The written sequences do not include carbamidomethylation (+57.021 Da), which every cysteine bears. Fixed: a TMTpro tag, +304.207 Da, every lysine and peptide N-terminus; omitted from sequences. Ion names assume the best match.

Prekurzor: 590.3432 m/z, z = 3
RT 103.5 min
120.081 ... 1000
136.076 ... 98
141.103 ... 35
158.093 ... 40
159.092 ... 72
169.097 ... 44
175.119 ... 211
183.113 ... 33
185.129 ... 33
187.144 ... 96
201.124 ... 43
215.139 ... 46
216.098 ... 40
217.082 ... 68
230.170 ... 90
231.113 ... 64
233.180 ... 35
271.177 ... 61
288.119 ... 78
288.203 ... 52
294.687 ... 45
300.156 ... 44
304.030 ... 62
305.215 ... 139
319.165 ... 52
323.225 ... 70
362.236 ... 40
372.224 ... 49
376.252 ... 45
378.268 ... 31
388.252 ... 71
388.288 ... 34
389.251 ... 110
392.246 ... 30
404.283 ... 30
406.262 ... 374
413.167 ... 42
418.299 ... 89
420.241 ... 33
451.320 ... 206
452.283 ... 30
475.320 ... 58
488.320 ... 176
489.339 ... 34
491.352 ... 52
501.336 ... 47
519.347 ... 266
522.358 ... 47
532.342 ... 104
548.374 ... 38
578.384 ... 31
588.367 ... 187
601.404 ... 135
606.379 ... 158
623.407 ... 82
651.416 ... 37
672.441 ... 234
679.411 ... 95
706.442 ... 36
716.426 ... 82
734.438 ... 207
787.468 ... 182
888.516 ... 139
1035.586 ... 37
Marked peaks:
175.119	y1 +R
288.203	y2 +I
389.251	y3 +T
488.320	y4 +V
601.404	y5 +L
672.441	y6 +A
787.468	y7 +D
888.516	y8 +T
1035.586	y9 +F
406.262	b1 +T
519.347	b2 +L
606.379	b3 +S
734.438	b4 +Q
158.093	y1-NH3
271.177	y2-NH3
372.224	y3-NH3
501.336	b2-H2O
588.367	b3-H2O
716.426	b4-H2O
378.268	a1
491.352	a2
578.384	a3
706.442	a4
183.113	int. LS-H2O
185.129	int. AL
187.144	int. TI-CO
201.124	int. LS
215.139	int. TI
216.098	int. SQ
217.082	int. TD
288.119	int. TDA
300.156	int. DAL
120.081	immonium F
305.215	whole tag
Peptide candidates:
  TLSQFTDALVTIR: 99%
Modifications: only the fixed ones; Monoisotopic mass: 1768.0055 Da; Intensity explained: 71%; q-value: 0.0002; Protein match: [Pyruvate dehydrogenase (acetyl-transferring)] kinase isozyme 2, mitochondrial (Pdk2, Q64536); Protein positions: 108-120; Taxon: Rattus norvegicus; Measured neutral mass: 1768.008 Da

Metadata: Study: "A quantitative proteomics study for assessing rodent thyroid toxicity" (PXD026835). The material is from Rattus norvegicus. Sample conditions: strain: Wistar (RjHan:WI), male; material: liver; fraction: 1. Digestion: trypsin. Recorded with HCD fragmentation (instrument: Q Exactive HF).